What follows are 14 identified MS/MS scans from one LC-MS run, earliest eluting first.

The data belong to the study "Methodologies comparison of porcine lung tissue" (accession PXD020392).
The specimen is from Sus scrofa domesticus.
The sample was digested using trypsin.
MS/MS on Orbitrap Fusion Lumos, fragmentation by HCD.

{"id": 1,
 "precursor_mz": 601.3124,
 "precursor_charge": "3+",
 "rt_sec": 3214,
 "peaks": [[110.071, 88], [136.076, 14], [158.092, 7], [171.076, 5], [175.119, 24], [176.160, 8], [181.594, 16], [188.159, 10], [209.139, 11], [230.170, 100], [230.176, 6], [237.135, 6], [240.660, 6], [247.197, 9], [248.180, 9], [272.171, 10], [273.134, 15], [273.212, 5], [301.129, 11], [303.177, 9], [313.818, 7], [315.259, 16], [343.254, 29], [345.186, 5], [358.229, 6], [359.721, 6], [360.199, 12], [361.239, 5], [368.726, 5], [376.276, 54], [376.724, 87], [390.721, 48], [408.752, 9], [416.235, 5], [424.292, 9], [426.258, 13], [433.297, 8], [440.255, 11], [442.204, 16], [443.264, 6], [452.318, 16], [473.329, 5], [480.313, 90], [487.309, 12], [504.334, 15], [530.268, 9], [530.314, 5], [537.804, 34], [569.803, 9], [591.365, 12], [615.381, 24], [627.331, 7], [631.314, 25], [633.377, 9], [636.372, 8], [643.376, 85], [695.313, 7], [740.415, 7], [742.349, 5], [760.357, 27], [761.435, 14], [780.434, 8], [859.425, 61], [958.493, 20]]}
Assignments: 175.12: y_1, 303.18: y_3, 695.31: y_7, 343.25: b_1, 480.31: b_2, 240.66: b_2²⁺, 643.38: b_3, 780.43: b_4, 390.72: b_4²⁺, 440.26: b_5²⁺, 158.09: y_1-NH3, 530.27: y_6-CH4SO, 631.31: y_7-CH4SO, 760.36: y_8-CH4SO, 859.43: y_9-CH4SO, 958.49: y_10-CH4SO, 315.26: a_1, 452.32: a_2, 615.38: a_3, 110.07: H immonium, 136.08: Y immonium, 230.17: cleaved tag
Suggested sequence: (+229.16)-IHYHVVETGSM(+15.99)GAR, confident, 99%

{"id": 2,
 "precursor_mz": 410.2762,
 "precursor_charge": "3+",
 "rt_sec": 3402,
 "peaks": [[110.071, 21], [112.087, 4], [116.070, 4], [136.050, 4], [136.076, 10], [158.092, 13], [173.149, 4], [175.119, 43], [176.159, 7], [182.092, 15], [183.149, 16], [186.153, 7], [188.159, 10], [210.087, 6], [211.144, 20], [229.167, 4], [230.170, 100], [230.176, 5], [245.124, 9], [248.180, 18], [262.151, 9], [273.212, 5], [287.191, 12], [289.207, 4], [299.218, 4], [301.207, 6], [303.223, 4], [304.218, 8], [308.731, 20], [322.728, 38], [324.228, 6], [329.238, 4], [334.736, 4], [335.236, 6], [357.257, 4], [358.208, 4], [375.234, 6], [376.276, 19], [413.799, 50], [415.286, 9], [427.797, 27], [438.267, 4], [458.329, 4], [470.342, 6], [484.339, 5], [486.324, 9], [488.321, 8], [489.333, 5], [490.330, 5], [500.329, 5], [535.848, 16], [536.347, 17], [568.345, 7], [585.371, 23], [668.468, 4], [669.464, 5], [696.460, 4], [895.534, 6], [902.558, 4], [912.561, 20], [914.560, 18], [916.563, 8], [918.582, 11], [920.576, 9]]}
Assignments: 175.12: y_1, 262.15: y_2, 375.23: y_3, 488.32: y_4, 585.37: y_5, 287.19: b_1, 322.73: b_2²⁺, 427.80: b_4²⁺, 484.34: b_5²⁺, 158.09: y_1-NH3, 245.12: y_2-NH3, 358.21: y_3-NH3, 568.35: y_5-NH3, 324.23: internal PLI, 112.09: R-NH3 immonium, 230.17: cleaved tag
Suggested sequence: (+229.16)-GK(+229.16)PLISR, confident, 99%

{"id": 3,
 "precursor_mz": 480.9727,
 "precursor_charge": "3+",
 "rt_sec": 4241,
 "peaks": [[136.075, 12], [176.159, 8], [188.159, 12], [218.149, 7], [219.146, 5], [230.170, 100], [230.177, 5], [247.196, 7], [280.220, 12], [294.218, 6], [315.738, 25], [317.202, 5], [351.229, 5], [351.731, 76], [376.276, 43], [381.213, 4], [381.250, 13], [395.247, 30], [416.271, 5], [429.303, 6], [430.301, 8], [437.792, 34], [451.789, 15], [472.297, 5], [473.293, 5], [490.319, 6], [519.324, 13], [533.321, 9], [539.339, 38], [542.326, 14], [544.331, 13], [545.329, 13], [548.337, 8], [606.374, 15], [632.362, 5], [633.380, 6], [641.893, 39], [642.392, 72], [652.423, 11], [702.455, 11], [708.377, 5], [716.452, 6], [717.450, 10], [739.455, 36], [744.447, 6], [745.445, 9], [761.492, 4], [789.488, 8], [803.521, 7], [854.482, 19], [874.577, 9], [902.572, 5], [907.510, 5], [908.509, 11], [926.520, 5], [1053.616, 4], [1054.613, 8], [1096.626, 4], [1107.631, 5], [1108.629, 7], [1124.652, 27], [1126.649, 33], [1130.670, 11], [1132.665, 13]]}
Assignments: 376.28: y_1, 539.34: y_2, 652.42: y_3, 789.49: b_4, 902.57: b_5, 761.49: a_4, 874.58: a_5, 136.08: Y immonium, 230.17: cleaved tag
Suggested sequence: (+229.16)-WFLLIYK(+229.16), fairly confident, 90%

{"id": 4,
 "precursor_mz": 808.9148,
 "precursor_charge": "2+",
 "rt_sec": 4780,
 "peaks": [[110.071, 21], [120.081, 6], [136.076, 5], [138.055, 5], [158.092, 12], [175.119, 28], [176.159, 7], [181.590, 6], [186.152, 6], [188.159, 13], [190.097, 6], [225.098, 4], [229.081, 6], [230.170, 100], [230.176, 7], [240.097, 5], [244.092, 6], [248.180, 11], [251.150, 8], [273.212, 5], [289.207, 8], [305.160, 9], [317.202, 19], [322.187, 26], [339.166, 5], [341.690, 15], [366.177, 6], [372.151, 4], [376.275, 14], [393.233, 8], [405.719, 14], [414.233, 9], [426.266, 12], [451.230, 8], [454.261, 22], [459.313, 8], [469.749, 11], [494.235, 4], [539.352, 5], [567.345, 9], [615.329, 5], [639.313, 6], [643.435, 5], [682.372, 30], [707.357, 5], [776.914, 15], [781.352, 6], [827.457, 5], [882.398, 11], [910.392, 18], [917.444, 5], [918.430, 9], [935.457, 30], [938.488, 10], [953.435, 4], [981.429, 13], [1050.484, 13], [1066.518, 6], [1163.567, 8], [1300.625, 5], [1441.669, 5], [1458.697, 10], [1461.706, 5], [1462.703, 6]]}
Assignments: 175.12: y_1, 322.19: y_2, 451.23: y_3, 935.46: y_7, 1050.48: y_8, 1163.57: y_9, 1300.63: y_10, 317.20: b_1, 454.26: b_2, 567.35: b_3, 682.37: b_4, 405.72: b_5²⁺, 938.49: b_6, 469.75: b_6²⁺, 158.09: y_1-NH3, 305.16: y_2-NH3, 917.44: y_7-H2O, 918.43: y_7-NH3, 639.31: b_9-H2O²⁺, 289.21: a_1, 426.27: a_2, 539.35: a_3, 244.09: internal DQ, 251.15: internal HL, 366.18: internal HLD, 372.15: internal DQQ, 494.24: internal HLDQ, 110.07: H immonium, 120.08: F immonium, 230.17: cleaved tag
Suggested sequence: (+229.16)-SHLDQQVEEFR, confident, 99%

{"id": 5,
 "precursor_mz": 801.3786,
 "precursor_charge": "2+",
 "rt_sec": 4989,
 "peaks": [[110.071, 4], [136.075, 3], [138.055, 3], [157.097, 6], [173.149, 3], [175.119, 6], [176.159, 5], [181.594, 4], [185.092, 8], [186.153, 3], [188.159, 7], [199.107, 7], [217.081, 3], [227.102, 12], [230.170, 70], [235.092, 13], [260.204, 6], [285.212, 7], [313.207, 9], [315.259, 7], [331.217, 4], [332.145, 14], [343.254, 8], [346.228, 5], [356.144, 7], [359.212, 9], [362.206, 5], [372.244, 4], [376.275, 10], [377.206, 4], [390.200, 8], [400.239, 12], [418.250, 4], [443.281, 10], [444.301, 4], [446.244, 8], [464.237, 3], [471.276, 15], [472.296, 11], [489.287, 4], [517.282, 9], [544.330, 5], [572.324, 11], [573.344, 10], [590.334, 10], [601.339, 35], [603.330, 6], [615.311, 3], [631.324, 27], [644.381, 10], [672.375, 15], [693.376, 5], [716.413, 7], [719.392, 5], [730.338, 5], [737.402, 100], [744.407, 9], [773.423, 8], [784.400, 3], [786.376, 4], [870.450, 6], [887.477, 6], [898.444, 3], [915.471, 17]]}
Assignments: 235.09: y_2, 332.15: y_3, 359.21: b_1, 446.24: b_2, 517.28: b_3, 631.32: b_4, 744.41: b_5, 915.47: b_7, 217.08: y_2-H2O, 784.40: b_6-NH3, 898.44: b_7-NH3, 331.22: a_1, 418.25: a_2, 489.29: a_3, 603.33: a_4, 716.41: a_5, 887.48: a_7, 230.17: cleaved tag
Suggested sequence: (+229.16)-ESANLGNPEEPSE, confident, 99%

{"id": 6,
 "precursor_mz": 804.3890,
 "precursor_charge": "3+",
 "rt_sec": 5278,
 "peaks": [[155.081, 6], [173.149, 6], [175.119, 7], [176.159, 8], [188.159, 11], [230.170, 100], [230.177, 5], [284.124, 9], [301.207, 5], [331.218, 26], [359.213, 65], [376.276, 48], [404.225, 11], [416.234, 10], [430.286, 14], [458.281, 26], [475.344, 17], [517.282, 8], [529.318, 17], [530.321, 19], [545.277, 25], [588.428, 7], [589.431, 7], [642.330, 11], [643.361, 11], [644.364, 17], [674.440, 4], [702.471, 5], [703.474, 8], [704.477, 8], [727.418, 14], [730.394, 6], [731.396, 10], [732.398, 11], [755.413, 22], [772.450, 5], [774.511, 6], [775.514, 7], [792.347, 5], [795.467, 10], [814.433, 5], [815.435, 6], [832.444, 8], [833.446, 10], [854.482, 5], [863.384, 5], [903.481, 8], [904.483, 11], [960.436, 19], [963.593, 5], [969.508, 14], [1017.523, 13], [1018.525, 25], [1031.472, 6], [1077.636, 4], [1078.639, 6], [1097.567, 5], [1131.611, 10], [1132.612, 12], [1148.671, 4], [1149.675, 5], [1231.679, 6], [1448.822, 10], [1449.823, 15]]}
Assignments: 175.12: y_1, 404.23: y_4, 792.35: y_8, 863.38: y_9, 960.44: y_10, 1031.47: y_11, 416.23: b_2, 545.28: b_3, 642.33: b_4, 755.41: b_5, 854.48: b_6, 969.51: b_7, 1097.57: b_8, 517.28: a_3, 727.42: a_5, 230.17: cleaved tag
Suggested sequence: (+229.16)-GEEPLVDQPGEAPAGSEDTAGR, confident, 99%

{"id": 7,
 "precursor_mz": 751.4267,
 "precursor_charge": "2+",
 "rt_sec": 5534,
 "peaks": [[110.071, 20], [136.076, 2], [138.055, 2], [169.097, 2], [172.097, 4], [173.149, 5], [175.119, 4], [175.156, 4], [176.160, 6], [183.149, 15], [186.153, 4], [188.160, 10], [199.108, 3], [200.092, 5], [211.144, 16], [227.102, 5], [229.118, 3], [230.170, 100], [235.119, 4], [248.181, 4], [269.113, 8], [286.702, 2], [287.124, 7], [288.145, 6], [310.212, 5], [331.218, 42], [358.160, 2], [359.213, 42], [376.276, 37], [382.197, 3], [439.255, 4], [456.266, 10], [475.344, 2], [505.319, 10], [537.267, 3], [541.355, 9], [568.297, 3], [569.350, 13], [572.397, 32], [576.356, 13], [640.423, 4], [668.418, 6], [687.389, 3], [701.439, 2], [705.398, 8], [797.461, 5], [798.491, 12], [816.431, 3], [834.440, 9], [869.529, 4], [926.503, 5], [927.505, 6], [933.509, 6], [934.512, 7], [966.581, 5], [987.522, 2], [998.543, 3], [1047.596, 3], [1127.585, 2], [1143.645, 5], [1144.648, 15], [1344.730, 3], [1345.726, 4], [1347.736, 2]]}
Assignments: 376.28: y_1, 505.32: y_2, 576.36: y_3, 705.40: y_4, 834.44: y_5, 933.51: y_6, 1143.65: y_8, 359.21: b_1, 456.27: b_2, 569.35: b_3, 668.42: b_4, 797.46: b_5, 926.50: b_6, 687.39: y_4-H2O, 816.43: y_5-H2O, 331.22: a_1, 541.36: a_3, 640.42: a_4, 310.21: internal PLV, 358.16: internal VEE, 439.26: internal PLVE, 568.30: internal PLVEE, 230.17: cleaved tag
Suggested sequence: (+229.16)-EPLVEEAEK(+229.16), confident, 99%

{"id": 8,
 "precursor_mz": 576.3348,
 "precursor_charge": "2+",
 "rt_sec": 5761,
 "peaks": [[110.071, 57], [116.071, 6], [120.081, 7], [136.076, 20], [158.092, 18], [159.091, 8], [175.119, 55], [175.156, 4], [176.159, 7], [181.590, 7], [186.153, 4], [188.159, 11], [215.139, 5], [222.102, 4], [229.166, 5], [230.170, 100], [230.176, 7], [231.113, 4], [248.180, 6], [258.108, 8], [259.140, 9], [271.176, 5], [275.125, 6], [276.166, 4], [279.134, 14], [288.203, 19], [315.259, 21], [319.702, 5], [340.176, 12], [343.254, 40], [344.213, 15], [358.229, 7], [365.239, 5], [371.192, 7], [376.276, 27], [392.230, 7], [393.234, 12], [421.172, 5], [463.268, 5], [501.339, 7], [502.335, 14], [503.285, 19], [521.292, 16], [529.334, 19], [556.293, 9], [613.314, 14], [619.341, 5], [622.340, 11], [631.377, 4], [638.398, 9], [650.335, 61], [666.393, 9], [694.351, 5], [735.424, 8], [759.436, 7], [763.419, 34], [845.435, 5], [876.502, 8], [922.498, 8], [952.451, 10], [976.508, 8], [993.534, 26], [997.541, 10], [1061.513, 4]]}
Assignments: 175.12: y_1, 276.17: y_2, 502.34: y_4, 631.38: y_5, 759.44: y_6, 393.23: b_1, 521.29: b_2, 650.34: b_3, 763.42: b_4, 876.50: b_5, 158.09: y_1-NH3, 259.14: y_2-NH3, 503.29: b_2-H2O, 365.24: a_1, 622.34: a_3, 735.42: a_4, 371.19: internal QEL, 136.08: Y immonium, 230.17: cleaved tag
Suggested sequence: (+229.16)-YQELLTR, confident, 99%

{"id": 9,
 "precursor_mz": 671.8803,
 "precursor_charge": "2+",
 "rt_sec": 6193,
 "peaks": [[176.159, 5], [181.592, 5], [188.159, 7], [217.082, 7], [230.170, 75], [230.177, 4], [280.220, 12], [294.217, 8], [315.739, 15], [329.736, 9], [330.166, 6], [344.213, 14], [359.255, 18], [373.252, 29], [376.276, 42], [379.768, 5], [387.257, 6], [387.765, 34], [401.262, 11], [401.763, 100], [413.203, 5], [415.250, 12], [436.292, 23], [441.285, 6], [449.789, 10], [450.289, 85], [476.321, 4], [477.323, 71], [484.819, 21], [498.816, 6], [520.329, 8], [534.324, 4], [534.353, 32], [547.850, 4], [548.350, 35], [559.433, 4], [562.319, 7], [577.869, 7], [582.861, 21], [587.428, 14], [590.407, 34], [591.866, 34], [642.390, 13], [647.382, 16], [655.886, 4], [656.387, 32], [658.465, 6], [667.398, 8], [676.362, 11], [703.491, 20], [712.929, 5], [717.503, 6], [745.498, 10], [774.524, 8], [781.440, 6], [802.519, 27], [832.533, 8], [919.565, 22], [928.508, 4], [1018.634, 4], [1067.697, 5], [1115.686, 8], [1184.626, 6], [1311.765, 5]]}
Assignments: 376.28: y_1, 520.33: y_3, 667.40: y_4, 781.44: y_5, 928.51: y_6, 344.21: b_1, 415.25: b_2, 562.32: b_3, 676.36: b_4, 387.26: a_2, 534.32: a_3, 230.17: cleaved tag
Suggested sequence: (+229.16)-NAFNFGSK(+229.16), fairly confident, 90%

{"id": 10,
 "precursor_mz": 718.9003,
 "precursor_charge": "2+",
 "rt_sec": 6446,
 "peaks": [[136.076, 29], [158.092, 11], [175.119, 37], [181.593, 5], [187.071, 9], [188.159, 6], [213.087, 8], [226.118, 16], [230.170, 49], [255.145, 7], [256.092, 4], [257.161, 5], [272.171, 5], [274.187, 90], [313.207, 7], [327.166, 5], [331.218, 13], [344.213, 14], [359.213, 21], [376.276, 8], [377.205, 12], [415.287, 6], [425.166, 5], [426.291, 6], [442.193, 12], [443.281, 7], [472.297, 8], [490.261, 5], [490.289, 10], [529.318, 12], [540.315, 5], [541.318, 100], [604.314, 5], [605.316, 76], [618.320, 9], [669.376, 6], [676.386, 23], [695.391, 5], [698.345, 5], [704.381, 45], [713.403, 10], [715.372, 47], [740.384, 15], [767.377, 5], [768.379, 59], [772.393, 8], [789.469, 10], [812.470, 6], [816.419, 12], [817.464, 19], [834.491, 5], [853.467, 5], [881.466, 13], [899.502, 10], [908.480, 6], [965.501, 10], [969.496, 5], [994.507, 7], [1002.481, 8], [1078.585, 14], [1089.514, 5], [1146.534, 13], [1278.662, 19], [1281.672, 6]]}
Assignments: 175.12: y_1, 908.48: y_8, 965.50: y_9, 1078.59: y_10, 359.21: b_1, 472.30: b_2, 529.32: b_3, 713.40: b_5, 812.47: b_6, 899.50: b_7, 158.09: y_1-NH3, 695.39: b_5-H2O, 331.22: a_1, 136.08: Y immonium, 230.17: cleaved tag
Suggested sequence: (+229.16)-ELGPSVSLYSR, confident, 99%
Likely also present: (+229.16)-M(+15.99)LDYLQGSGETPQTDVR/3 at m/z 719.02, with 274.19: y_2, 490.26: y_4, 490.29: b_2, 605.32: b_3, 618.32: y_5, 715.37: y_6, 768.38: b_4, 816.42: y_7, 881.47: b_5, 1002.48: y_9, 1089.51: y_10, 1146.53: y_11

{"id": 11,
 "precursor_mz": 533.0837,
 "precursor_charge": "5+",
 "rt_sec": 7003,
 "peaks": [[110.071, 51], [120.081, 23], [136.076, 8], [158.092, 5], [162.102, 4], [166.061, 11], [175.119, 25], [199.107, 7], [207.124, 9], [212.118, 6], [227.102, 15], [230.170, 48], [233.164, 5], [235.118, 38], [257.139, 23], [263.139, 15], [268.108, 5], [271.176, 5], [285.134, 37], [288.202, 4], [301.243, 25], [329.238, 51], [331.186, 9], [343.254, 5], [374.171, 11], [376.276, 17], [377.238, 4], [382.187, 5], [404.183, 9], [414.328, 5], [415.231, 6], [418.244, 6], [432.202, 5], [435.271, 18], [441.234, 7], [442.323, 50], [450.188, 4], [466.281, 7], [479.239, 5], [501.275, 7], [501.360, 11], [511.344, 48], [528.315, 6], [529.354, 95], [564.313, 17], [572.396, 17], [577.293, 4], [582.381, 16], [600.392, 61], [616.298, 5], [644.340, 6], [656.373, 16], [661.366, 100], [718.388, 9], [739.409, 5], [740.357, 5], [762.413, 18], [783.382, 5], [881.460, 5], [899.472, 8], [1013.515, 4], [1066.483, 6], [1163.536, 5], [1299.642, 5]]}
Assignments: 175.12: y_1, 288.20: y_2, 435.27: y_3, 564.31: y_4, 661.37: y_5, 331.19: y_5²⁺, 762.41: y_6, 899.47: y_7, 1013.52: y_8, 1299.64: y_11, 329.24: b_1, 442.32: b_2, 529.35: b_3, 600.39: b_4, 466.28: b_7²⁺, 158.09: y_1-NH3, 271.18: y_2-NH3, 418.24: y_3-NH3, 644.34: y_5-NH3, 881.46: y_7-H2O, 441.23: y_7-H2O²⁺, 783.38: y_13-H2O²⁺, 511.34: b_3-H2O, 582.38: b_4-H2O, 301.24: a_1, 414.33: a_2, 501.36: a_3, 572.40: a_4, 199.11: internal TP, 207.12: internal PH-CO, 227.10: internal PE, 235.12: internal PH, 257.14: internal HF-CO, 285.13: internal HF, 374.17: internal PEF, 382.19: internal PHF, 432.20: internal FHF, 479.24: internal PPHF, 616.30: internal PPHFH, 110.07: H immonium, 120.08: F immonium, 230.17: cleaved tag
Suggested sequence: (+229.16)-VLSAPPHFHFGQTNHTPEFLR, confident, 99%

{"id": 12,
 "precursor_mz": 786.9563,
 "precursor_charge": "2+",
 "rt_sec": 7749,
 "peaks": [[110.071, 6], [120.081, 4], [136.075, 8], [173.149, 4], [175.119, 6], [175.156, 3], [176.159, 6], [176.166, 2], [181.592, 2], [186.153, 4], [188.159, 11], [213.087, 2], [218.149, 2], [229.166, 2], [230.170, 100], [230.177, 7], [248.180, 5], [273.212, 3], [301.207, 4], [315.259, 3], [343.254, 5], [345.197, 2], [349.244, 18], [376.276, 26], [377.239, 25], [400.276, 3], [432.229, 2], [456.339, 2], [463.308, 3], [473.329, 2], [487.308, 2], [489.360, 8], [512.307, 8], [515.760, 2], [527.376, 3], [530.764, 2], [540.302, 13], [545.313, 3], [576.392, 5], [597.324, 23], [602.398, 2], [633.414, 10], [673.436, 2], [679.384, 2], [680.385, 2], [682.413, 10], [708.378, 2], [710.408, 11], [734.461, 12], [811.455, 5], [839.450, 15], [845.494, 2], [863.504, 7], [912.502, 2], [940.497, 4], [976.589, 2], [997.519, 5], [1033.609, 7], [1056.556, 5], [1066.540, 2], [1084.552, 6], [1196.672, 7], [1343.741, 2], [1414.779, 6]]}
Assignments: 376.28: y_1, 489.36: y_2, 576.39: y_3, 633.41: y_4, 734.46: y_5, 863.50: y_6, 976.59: y_7, 1033.61: y_8, 1196.67: y_9, 377.24: b_1, 540.30: b_2, 597.32: b_3, 710.41: b_4, 839.45: b_5, 940.50: b_6, 997.52: b_7, 1084.55: b_8, 845.49: y_6-H2O, 1066.54: b_8-H2O, 349.24: a_1, 512.31: a_2, 682.41: a_4, 811.46: a_5, 912.50: a_6, 1056.56: a_8, 120.08: F immonium, 136.08: Y immonium, 230.17: cleaved tag
Suggested sequence: (+229.16)-FYGLETGSLK(+229.16), confident, 99%

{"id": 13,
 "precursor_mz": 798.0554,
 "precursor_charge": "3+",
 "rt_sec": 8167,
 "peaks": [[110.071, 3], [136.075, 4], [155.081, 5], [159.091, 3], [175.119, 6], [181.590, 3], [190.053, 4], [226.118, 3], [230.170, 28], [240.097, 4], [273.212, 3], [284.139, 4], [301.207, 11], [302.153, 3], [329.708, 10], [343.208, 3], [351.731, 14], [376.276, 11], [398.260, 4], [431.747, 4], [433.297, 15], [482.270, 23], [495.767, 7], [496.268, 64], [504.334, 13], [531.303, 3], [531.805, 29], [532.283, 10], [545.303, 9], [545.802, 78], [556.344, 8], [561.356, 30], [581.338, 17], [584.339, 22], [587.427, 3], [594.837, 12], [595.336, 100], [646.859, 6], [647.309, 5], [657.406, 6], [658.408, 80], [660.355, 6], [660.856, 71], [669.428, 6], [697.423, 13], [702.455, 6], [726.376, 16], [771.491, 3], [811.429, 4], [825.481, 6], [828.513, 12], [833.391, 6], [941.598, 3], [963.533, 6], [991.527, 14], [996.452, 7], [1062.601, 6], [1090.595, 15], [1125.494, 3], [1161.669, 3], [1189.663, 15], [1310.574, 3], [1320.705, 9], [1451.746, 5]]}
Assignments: 175.12: y_1, 532.28: y_4, 647.31: y_5, 833.39: y_6, 996.45: y_7, 1125.49: y_8, 1310.57: y_10, 301.21: b_1, 398.26: b_2, 584.34: b_3, 697.42: b_4, 825.48: b_5, 273.21: a_1, 556.34: a_3, 669.43: a_4, 136.08: Y immonium, 159.09: W immonium, 230.17: cleaved tag
Suggested sequence: (+229.16)-APWIQQEGQEYWDQQTR, fairly confident, 90%
Likely also present: (+229.16)-K(+229.16)DC(+57.02)EVVMMIGLPGAGK(+229.16)/3 at m/z 798.12, with 376.28: y_1, 433.30: y_2, 504.33: y_3, 561.36: y_4, 658.41: y_5, 702.46: b_2, 771.49: y_6, 828.51: y_7, 941.60: y_8, 991.53: b_4, 1090.60: b_5, 1189.66: b_6, 1320.71: b_7, 1451.75: b_8

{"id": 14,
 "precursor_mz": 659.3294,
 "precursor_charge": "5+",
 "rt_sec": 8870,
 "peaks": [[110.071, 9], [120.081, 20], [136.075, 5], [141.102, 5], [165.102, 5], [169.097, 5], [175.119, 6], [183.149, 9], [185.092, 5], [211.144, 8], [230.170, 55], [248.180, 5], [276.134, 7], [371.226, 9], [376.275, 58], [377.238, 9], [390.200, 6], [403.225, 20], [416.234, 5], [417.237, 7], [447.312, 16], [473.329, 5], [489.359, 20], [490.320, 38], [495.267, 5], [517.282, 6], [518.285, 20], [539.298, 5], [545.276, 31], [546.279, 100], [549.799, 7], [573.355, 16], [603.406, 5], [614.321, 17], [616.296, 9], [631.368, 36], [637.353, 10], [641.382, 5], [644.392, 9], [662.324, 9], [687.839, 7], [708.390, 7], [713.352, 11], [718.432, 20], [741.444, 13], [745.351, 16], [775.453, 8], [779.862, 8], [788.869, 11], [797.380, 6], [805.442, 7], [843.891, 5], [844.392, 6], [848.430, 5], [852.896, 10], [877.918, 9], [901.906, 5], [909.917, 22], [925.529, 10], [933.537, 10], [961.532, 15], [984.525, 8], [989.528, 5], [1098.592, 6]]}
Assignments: 376.28: y_1, 637.35: y_3, 708.39: y_4, 805.44: y_5, 403.23: y_5²⁺, 989.53: y_7, 495.27: y_7²⁺, 377.24: b_1, 490.32: b_2, 603.41: b_3, 718.43: b_4, 775.45: b_5, 961.53: b_6, 1098.59: b_7, 549.80: b_7²⁺, 614.32: b_8²⁺, 687.84: b_9²⁺, 745.35: b_10²⁺, 788.87: b_11²⁺, 852.90: b_12²⁺, 909.92: b_13²⁺, 573.36: y_3-CH4SO, 644.39: y_4-CH4SO, 741.44: y_5-CH4SO, 371.23: y_5-CH4SO²⁺, 925.53: y_7-CH4SO, 779.86: b_11-H2O²⁺, 843.89: b_12-H2O²⁺, 844.39: b_12-NH3²⁺, 933.54: a_6, 141.10: internal PA-CO, 169.10: internal PA, 183.15: internal PL-CO, 185.09: internal PS, 211.14: internal PL, 276.13: internal FQ, 110.07: H immonium, 120.08: F immonium, 230.17: cleaved tag
Suggested sequence: (+229.16)-FIIDGWHEM(+15.99)DSQNPLFQPSPAM(+15.99)NK(+229.16), confident, 99%